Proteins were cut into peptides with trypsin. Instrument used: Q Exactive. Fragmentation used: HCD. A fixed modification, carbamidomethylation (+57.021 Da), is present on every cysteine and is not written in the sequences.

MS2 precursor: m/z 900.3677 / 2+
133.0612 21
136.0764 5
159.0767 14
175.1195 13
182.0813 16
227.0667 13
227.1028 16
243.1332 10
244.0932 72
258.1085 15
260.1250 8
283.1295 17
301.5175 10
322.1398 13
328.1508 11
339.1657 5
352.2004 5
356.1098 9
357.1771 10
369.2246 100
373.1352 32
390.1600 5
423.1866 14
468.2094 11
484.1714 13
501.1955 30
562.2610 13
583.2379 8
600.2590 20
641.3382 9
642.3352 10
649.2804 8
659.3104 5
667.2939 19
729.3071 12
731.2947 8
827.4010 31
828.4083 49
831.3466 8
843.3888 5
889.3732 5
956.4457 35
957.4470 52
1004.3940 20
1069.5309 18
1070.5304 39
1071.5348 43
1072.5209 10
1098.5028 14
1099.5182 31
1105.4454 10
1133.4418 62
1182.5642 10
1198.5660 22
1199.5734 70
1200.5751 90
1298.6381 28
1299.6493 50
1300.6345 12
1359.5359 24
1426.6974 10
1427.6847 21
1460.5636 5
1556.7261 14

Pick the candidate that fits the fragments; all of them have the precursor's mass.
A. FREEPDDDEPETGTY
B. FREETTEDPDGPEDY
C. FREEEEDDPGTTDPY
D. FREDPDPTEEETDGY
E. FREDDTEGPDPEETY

Option A. The matched b and y ions number 10 for A, 2 for B, 2 for C, 1 for D and 2 for E.

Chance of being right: 99%
Fragment matches: 136.0764 imm. Y, 182.0813 y1, 283.1295 y2, 322.1398 y3-18, 423.1866 y4-18, 562.2610 b4, 649.2804 y6-18, 659.3104 b5, 667.2939 y6, 889.3732 b7, 1004.3940 b8, 1105.4454 a9, 1133.4418 b9, 1359.5359 b11, 1460.5636 b12